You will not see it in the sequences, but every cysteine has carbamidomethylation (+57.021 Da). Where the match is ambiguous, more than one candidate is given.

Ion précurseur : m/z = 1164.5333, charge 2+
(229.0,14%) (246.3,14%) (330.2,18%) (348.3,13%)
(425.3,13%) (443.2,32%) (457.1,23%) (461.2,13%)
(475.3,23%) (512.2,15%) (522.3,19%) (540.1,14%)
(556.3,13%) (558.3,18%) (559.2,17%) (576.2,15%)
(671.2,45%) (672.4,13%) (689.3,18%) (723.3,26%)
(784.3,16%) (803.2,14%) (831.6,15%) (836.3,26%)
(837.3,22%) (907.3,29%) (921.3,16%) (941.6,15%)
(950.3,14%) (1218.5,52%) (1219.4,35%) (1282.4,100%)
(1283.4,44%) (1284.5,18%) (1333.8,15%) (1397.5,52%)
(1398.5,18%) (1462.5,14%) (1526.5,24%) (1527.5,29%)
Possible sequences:
* IDIDMTIEDPMM[+15.9949]ALSDQFAR [0.55]
* IDIDMTIEDPM[+15.9949]MALSDQFAR [0.45]
Taxon: Filifactor alocis
Neutral mass: 2327.052 Da
Fragment assignments (top candidate): b2 = 229.0 | b4 = 457.1 | b6-H2O = 671.2 | b6-H2O iso1 = 672.4 | b6 = 689.3 | y6 = 723.3 | b7-H2O = 784.3 | y7 = 836.3 | y8 = 907.3 | y11 = 1282.4 | y11 iso1 = 1283.4 | y12 = 1397.5 | y12 iso1 = 1398.5 | y13 = 1526.5

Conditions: The biological material was derived from Filifactor alocis. Enzymatic digestion was performed using trypsin. MS/MS on Orbitrap Fusion, fragmentation by HCD. Expect fragment mass errors of up to 0.5 m/z.